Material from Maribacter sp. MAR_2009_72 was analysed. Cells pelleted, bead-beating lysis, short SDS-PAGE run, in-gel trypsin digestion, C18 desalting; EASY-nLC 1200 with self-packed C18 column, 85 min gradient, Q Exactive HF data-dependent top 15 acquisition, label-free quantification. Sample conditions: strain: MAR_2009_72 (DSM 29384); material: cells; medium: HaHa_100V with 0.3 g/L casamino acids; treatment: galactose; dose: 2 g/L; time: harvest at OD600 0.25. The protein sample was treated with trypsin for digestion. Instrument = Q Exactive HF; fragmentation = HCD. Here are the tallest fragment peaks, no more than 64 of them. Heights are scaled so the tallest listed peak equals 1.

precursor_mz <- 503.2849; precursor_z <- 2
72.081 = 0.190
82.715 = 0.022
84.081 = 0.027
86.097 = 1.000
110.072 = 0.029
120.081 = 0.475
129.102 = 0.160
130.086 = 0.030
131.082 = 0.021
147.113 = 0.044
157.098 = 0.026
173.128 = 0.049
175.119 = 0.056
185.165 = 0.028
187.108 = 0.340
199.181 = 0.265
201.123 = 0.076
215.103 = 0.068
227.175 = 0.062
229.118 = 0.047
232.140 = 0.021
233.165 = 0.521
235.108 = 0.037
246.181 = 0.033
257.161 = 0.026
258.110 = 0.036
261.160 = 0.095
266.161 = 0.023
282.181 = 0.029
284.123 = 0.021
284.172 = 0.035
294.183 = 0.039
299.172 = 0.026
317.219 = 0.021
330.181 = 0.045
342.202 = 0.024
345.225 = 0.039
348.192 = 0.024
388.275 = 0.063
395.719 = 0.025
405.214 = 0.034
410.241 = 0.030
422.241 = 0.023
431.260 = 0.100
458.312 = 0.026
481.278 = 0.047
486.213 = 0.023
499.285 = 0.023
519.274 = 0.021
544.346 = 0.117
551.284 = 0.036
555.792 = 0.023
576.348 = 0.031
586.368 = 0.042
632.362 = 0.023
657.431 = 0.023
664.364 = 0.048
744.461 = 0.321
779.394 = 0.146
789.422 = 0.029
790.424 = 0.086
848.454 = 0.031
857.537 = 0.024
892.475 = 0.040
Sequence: ILDIEQFK, almost certain
Error: +1.0 ppm; Share of listed intensity explained: 47%; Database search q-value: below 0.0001; Neutral mass: 1004.555 Da; Order not fixed by the main ion series: none
Identified fragments: 147.11 y1; 294.18 y2; 422.24 y3; 551.28 y4; 664.36 y5; 779.39 y6; 892.48 y7; 227.18 b2; 342.20 b3; 129.10 y1-H2O; 130.09 y1-NH3; 405.21 y3-NH3; 199.18 a2; 201.12 int. LD-CO; 229.12 int. LD; 258.11 int. EQ; 84.08 Imm-K-NH3; 86.10 Imm-L/I; 120.08 Imm-F
Apparently also in the isolation window: FISILGGAVK (2+), giving 246.18 y2; 261.16 b2; 317.22 y3; 348.19 b3; 431.26 y5; 544.35 y6; 657.43 y7; 744.46 y8